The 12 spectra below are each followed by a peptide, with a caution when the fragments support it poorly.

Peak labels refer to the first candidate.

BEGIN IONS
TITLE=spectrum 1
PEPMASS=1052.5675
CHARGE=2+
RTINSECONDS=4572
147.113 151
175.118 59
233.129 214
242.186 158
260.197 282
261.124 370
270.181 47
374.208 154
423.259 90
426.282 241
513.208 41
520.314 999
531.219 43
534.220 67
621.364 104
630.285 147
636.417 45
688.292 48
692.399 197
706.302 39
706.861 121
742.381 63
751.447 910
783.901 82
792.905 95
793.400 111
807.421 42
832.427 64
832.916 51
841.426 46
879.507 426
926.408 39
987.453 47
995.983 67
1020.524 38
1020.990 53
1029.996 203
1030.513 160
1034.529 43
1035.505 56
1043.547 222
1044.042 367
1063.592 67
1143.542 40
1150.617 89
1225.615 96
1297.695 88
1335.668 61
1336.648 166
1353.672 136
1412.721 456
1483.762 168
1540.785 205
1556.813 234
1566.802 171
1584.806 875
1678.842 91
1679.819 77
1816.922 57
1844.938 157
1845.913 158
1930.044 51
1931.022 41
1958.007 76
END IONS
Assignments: none
Peptide call: unidentified

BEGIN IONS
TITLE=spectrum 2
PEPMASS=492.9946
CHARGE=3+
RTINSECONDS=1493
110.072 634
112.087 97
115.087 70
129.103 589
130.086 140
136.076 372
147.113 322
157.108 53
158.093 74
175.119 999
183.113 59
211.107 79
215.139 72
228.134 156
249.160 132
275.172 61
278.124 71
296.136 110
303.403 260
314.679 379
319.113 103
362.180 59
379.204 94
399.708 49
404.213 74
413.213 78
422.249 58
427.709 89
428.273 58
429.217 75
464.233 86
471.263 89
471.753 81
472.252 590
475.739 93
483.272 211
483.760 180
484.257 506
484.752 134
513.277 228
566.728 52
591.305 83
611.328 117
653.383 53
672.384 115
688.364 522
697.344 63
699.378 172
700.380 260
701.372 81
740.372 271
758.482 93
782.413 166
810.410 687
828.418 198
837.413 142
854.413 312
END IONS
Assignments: none
Peptide call: unknown

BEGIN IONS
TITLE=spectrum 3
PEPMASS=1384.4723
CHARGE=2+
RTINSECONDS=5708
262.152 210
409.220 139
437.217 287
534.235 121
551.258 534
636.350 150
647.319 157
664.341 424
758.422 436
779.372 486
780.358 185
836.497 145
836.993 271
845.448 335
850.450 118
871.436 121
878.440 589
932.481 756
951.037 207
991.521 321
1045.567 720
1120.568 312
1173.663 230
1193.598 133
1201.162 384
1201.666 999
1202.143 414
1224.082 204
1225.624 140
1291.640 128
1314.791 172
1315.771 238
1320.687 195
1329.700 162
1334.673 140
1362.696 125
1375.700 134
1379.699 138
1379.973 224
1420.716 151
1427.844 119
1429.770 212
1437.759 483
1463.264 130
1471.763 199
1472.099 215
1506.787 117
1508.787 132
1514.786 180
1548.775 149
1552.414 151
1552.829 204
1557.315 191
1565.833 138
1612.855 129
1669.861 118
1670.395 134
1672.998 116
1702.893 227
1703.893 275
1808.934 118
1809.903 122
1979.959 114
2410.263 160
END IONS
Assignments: none
Peptide call: unassigned

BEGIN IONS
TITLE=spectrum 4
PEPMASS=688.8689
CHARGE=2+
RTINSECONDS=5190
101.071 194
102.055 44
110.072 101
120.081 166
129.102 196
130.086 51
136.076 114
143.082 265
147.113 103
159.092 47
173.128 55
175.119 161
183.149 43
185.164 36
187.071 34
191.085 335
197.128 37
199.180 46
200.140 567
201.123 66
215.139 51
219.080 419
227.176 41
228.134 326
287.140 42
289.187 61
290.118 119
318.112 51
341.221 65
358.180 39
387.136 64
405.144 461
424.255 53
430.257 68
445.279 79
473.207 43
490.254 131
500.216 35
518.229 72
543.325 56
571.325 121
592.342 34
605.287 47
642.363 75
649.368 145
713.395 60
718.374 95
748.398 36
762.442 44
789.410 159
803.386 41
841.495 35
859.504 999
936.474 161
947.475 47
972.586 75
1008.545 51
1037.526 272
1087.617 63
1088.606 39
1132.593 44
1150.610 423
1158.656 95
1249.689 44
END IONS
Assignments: none
Peptide call: unassigned

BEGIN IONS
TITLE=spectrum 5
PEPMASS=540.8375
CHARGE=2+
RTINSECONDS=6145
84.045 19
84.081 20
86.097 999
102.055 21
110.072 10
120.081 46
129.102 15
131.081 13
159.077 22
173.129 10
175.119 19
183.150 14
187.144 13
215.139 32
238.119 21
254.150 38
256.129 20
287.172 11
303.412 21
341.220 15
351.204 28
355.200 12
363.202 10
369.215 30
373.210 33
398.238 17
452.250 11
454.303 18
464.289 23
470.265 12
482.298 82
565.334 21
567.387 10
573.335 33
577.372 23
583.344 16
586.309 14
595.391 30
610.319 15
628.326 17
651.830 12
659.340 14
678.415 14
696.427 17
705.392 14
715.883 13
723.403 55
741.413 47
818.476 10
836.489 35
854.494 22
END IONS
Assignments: none
Peptide call: no reliable match

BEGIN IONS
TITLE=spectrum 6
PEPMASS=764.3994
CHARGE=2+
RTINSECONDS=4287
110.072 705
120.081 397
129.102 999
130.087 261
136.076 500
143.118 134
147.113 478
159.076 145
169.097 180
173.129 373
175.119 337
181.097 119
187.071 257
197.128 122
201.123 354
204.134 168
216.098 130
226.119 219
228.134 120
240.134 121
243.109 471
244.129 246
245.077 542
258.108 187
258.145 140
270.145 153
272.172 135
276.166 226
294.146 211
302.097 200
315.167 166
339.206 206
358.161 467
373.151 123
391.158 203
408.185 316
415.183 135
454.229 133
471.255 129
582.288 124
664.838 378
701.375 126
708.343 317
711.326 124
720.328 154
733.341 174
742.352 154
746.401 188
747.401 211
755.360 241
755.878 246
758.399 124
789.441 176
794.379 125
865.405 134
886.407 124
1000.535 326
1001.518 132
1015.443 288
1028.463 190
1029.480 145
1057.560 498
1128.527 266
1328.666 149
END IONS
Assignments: none
Peptide call: unidentified

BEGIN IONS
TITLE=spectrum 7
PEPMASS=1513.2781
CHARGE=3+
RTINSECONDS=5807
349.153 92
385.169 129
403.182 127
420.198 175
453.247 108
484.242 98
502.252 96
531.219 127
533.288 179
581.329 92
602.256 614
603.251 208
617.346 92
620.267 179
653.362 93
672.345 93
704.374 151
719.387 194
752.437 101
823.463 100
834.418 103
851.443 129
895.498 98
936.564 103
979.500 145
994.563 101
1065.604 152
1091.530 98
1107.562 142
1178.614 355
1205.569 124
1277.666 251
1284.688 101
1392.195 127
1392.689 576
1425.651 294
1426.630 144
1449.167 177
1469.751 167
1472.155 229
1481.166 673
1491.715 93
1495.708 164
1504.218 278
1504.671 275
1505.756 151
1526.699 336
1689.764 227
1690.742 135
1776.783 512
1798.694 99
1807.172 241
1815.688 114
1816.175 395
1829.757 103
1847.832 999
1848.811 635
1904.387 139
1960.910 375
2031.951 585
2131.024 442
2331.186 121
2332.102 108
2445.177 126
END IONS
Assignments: none
Peptide call: no confident match

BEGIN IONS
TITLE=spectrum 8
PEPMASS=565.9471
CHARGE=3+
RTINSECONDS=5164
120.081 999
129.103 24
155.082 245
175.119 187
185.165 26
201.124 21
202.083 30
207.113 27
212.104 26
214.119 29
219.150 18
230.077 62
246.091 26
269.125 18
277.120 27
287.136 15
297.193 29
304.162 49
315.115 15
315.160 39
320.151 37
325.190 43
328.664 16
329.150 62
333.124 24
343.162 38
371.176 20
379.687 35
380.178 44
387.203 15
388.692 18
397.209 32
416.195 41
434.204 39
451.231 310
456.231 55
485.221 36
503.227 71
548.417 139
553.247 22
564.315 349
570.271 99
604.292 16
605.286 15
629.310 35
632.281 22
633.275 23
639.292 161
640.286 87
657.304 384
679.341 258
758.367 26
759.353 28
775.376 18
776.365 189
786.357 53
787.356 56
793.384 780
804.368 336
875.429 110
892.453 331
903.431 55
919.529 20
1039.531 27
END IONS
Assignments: none
Peptide call: no reliable match

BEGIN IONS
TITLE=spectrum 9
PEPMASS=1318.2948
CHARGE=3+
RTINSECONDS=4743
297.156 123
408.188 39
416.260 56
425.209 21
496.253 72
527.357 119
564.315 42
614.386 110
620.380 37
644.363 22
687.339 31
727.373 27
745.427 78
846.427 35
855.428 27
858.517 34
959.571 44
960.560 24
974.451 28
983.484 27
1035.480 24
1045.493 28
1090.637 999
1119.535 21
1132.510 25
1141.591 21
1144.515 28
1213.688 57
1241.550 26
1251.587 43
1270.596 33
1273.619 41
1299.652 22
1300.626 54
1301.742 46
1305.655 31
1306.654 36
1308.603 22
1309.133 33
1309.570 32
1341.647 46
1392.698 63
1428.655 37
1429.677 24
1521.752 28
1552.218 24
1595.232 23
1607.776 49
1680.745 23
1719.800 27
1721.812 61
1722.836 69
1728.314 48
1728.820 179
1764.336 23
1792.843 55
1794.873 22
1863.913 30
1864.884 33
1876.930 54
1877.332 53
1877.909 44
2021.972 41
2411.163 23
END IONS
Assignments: none
Peptide call: unassigned

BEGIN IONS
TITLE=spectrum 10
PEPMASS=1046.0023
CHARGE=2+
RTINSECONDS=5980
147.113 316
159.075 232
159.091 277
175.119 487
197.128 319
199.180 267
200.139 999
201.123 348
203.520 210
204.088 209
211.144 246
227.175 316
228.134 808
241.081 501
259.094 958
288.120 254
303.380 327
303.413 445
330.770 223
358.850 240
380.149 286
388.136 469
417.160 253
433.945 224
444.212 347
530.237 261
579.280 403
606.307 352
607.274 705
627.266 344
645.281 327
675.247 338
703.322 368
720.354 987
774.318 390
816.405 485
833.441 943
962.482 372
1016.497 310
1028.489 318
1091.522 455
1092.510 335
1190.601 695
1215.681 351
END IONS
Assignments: none
Peptide call: no confident match

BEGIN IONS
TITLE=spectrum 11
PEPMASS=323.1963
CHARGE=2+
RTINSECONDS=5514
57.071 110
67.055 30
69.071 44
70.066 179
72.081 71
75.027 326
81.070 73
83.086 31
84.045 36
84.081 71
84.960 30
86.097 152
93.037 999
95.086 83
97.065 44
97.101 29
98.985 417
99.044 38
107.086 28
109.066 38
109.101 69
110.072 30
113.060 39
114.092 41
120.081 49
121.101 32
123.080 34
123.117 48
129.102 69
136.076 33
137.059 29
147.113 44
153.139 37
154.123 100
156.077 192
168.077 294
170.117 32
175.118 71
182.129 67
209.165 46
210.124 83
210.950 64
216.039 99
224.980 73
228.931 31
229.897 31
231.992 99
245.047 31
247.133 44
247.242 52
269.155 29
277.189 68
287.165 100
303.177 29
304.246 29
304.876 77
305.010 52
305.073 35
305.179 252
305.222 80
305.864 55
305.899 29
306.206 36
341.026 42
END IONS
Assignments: none
Peptide call: none found

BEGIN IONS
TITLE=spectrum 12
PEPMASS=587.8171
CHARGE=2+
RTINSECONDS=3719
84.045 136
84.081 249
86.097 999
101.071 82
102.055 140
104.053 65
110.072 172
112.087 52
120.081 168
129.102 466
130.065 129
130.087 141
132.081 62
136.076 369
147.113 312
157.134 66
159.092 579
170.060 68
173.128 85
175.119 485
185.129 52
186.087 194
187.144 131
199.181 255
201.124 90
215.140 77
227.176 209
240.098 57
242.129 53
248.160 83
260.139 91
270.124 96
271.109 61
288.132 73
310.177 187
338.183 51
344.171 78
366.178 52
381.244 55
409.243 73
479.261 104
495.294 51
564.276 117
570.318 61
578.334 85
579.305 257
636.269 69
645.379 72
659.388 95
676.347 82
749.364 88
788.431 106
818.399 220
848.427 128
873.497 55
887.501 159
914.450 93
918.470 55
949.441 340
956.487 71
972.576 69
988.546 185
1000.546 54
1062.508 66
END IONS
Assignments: 84.045 imm. E-H2O; 84.081 imm. K-NH3; 86.097 imm. L/I; 102.055 imm. E; 110.072 imm. H; 129.102 y1-H2O; 130.087 y1-NH3; 136.076 imm. Y; 147.113 y1; 159.092 imm. W; 173.128 internal-TV-CO; 201.124 internal-TV; 260.139 a2; 270.124 b2-H2O; 288.132 b2; 310.177 y2; 366.178 internal-VEH; 409.243 y3; 479.261 internal-VEHI; 579.305 prec-NH3 2+; 659.388 y5; 788.431 y6; 887.501 y7; 988.546 y8
Peptide call: WTVEHIVYK [0.99]
Modifications: none; Monoisotopic mass: 1173.6182 Da; Precursor mass error: +1.2 ppm; Intensity explained: 55%; Protein: DNA mismatch repair protein Mlh1 (MLH1, P40692); Protein positions: 714-722

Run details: The analysed material came from Homo sapiens. Sample details: material: anti-Flag immunoprecipitate from whole-cell lysate; extract: Flag affinity pull-down, SDS-PAGE gel bands. enzyme=trypsin. Acquired on Q Exactive HF with HCD.